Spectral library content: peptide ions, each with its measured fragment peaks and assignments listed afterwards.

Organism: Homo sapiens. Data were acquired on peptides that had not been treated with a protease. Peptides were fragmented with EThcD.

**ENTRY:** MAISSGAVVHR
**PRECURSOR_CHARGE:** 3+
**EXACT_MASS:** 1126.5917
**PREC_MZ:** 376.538
MZ 123.617 INT 37
MZ 131.118 INT 35
MZ 157.133 INT 64
MZ 159.099 INT 73 = z1
MZ 175.090 INT 95 = a2
MZ 175.119 INT 38 = y1
MZ 178.269 INT 55
MZ 201.123 INT 39 = internal-IS
MZ 202.077 INT 73
MZ 203.085 INT 164 = b2
MZ 206.117 INT 37
MZ 291.169 INT 62
MZ 296.159 INT 46 = z2
MZ 312.177 INT 62 = y2
MZ 316.170 INT 94 = b3
MZ 363.207 INT 42 = y7(2+)
MZ 380.204 INT 48
MZ 395.227 INT 80 = z3
MZ 398.713 INT 55 = z8(2+)
MZ 403.200 INT 51 = b4
MZ 406.725 INT 107 = y8(2+)
MZ 411.246 INT 61 = y3
MZ 440.733 INT 36
MZ 463.263 INT 110 = y9(2+)
MZ 463.757 INT 72
MZ 490.233 INT 55 = b5
MZ 494.297 INT 54 = z4
MZ 498.783 INT 50 = y10(2+)
MZ 507.260 INT 159 = c5
MZ 507.793 INT 54
MZ 508.255 INT 144
MZ 510.312 INT 42 = y4
MZ 519.285 INT 47
MZ 525.788 INT 999
MZ 527.773 INT 203
MZ 533.300 INT 72
MZ 533.799 INT 85
MZ 534.786 INT 37
MZ 572.326 INT 85
MZ 581.355 INT 56 = y5
MZ 622.354 INT 194 = z6
MZ 635.320 INT 119 = c7
MZ 638.371 INT 105 = y6
MZ 708.386 INT 36 = y7-NH3
MZ 709.387 INT 325 = z7
MZ 715.361 INT 92
MZ 725.405 INT 348 = y7
MZ 734.391 INT 115 = c8
MZ 752.433 INT 53
MZ 753.462 INT 45
MZ 796.419 INT 229 = z8
MZ 812.434 INT 125 = y8
MZ 833.456 INT 237 = c9
MZ 909.505 INT 56 = z9
MZ 910.506 INT 96 = z9+H
MZ 911.496 INT 57
MZ 926.508 INT 75
MZ 970.515 INT 866 = c10
MZ 980.528 INT 45
MZ 981.549 INT 165 = z10+H
MZ 997.542 INT 43
MZ 1051.576 INT 82
MZ 1052.568 INT 84
MZ 1069.567 INT 147
ID confidence: 99%

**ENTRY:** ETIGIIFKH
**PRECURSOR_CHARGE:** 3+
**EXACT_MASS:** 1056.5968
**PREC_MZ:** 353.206
MZ 110.071 INT 97 = imm H
MZ 143.117 INT 95 = internal-IG-CO
MZ 146.552 INT 52
MZ 156.077 INT 169 = y1
MZ 159.091 INT 65
MZ 171.112 INT 54 = internal-IG
MZ 178.250 INT 64
MZ 178.268 INT 144
MZ 185.093 INT 54
MZ 187.087 INT 182
MZ 188.139 INT 88
MZ 197.079 INT 104
MZ 210.087 INT 106
MZ 213.087 INT 113 = b2-H2O
MZ 226.143 INT 66
MZ 231.097 INT 52 = b2
MZ 267.111 INT 57
MZ 273.166 INT 58
MZ 274.991 INT 67
MZ 308.161 INT 86
MZ 311.195 INT 56
MZ 326.171 INT 145 = b3-H2O
MZ 328.697 INT 70
MZ 329.201 INT 76
MZ 335.147 INT 68
MZ 335.190 INT 58
MZ 339.992 INT 251
MZ 357.155 INT 82
MZ 357.717 INT 186 = y6(2+)
MZ 383.192 INT 115 = b4-H2O
MZ 414.260 INT 82 = y7(2+)
MZ 415.220 INT 95 = z3
MZ 418.230 INT 145 = c4
MZ 431.246 INT 87 = y3
MZ 491.790 INT 999
MZ 493.264 INT 68
MZ 496.281 INT 51 = b5-H2O
MZ 537.277 INT 453
MZ 544.325 INT 124 = y4
MZ 602.351 INT 136
MZ 609.358 INT 54 = b6-H2O
MZ 612.353 INT 120
MZ 613.345 INT 55
MZ 641.392 INT 425 = z5
MZ 644.398 INT 412 = c6
MZ 690.317 INT 136
MZ 698.405 INT 150 = z6
MZ 699.413 INT 161
MZ 704.447 INT 310
MZ 705.432 INT 234
MZ 706.325 INT 108
MZ 706.461 INT 203
MZ 707.322 INT 319
MZ 714.431 INT 144 = y6
MZ 747.447 INT 51
MZ 774.448 INT 55 = b7
MZ 791.468 INT 430 = c7
MZ 811.490 INT 176 = z7
MZ 828.537 INT 51
MZ 901.543 INT 96
MZ 913.547 INT 139 = z8+H
MZ 919.560 INT 676 = c8
MZ 976.552 INT 67
MZ 983.563 INT 79
ID confidence: 99%

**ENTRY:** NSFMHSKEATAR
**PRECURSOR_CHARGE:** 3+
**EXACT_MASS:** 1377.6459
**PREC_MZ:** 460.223
MZ 116.071 INT 99
MZ 146.560 INT 153
MZ 178.268 INT 383
MZ 202.082 INT 114 = b2
MZ 230.139 INT 121 = z2
MZ 246.158 INT 200 = y2
MZ 251.280 INT 87
MZ 314.184 INT 93
MZ 329.169 INT 112
MZ 330.179 INT 155 = z6(2+)
MZ 366.178 INT 149 = c3
MZ 417.233 INT 105
MZ 453.542 INT 94
MZ 454.223 INT 152 = parent-H2O(3+)
MZ 454.553 INT 324 = parent-NH3(3+)
MZ 472.251 INT 586
MZ 497.223 INT 128 = c4
MZ 531.270 INT 346 = z5
MZ 551.284 INT 123
MZ 581.292 INT 100 = z10(2+)
MZ 581.790 INT 137 = z10(2+) M+1
MZ 589.293 INT 372 = y10(2+)
MZ 589.806 INT 115
MZ 594.775 INT 124
MZ 620.798 INT 122
MZ 632.826 INT 311
MZ 633.319 INT 145
MZ 634.282 INT 309 = c5
MZ 637.798 INT 122
MZ 644.810 INT 94
MZ 659.356 INT 578 = z6
MZ 659.822 INT 113
MZ 721.310 INT 630 = c6
MZ 746.397 INT 258 = z7
MZ 762.402 INT 95 = y7
MZ 849.403 INT 999 = c7
MZ 851.414 INT 152
MZ 867.753 INT 92
MZ 883.454 INT 248 = z8
MZ 884.461 INT 292 = z8+H
MZ 899.463 INT 441 = y8
MZ 901.496 INT 146
MZ 902.485 INT 157
MZ 919.497 INT 344
MZ 920.473 INT 92
MZ 921.482 INT 127
MZ 964.508 INT 170
MZ 978.443 INT 581 = c8
MZ 980.470 INT 107
MZ 1014.491 INT 209 = z9
MZ 1015.497 INT 351 = z9+H
MZ 1049.483 INT 464 = c9
MZ 1121.574 INT 102
MZ 1150.544 INT 259 = c10
MZ 1161.571 INT 121 = z10
MZ 1162.575 INT 183 = z10+H
MZ 1163.568 INT 229 = z10+H M+1
MZ 1176.217 INT 101
MZ 1221.562 INT 792 = c11
MZ 1249.601 INT 180 = z11+H
MZ 1250.637 INT 93
MZ 1258.599 INT 93
MZ 1294.215 INT 87
MZ 1320.619 INT 141
ID confidence: 99%